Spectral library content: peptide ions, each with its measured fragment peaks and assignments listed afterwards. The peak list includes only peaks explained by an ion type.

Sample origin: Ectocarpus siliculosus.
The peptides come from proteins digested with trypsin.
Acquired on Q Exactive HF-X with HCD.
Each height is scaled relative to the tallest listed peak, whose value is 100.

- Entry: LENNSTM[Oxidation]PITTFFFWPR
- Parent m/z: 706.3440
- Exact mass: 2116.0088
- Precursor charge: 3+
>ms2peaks
159.09 <13> <immonium W>
175.12 <32> <y1>
215.14 <31> <a2>
243.13 <35> <b2>
272.17 <24> <y2>
458.25 <18> <y3>
459.23 <12> <TM[Oxidation]PI internal>
605.32 <37> <y4>
752.39 <44> <y5>
806.34 <24> <b7>
899.45 <26> <y6>
1000.49 <30> <y7>
1101.55 <100> <y8>
1311.67 <23> <y10>
Estimated confidence: 0.99

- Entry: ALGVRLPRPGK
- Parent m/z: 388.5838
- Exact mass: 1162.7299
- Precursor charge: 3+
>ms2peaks
84.08 <28> <immonium K-NH3>
86.10 <97> <immonium L/I>
112.09 <5> <immonium R-NH3>
129.10 <30> <y1-H2O>
130.09 <10> <y1-NH3>
143.12 <16> <LG-CO internal>
147.11 <19> <y1>
157.13 <49> <a2>
171.11 <8> <LG internal>
185.13 <9> <b2>
186.12 <12> <y2-H2O>
242.15 <4> <b3>
301.19 <4> <y3>
364.90 <6> <y10+++>
481.80 <14> <y9-NH3++>
490.31 <100> <y9++>
538.34 <7> <y10-NH3++>
546.85 <40> <y10++>
Estimated confidence: 0.99

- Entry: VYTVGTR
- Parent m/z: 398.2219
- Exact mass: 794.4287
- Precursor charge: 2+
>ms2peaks
72.08 <65> <immonium V>
74.06 <8> <immonium T>
112.09 <5> <immonium R-NH3>
131.08 <7> <GT-CO internal>
136.08 <100> <immonium Y>
141.07 <4> <GT-H2O internal>
158.09 <32> <y1-NH3>
159.08 <6> <GT internal>
173.13 <10> <TV-CO internal>
175.12 <48> <y1>
201.12 <4> <TV internal>
235.14 <59> <a2>
263.14 <13> <b2>
265.12 <4> <YT internal>
316.16 <5> <y3-NH3>
333.19 <21> <y3>
339.68 <8> <y6-H2O++>
389.22 <3> <prec-H2O++>
432.26 <14> <y4>
533.31 <65> <y5>
678.36 <4> <y6-H2O>
696.37 <6> <y6>
Estimated confidence: 0.99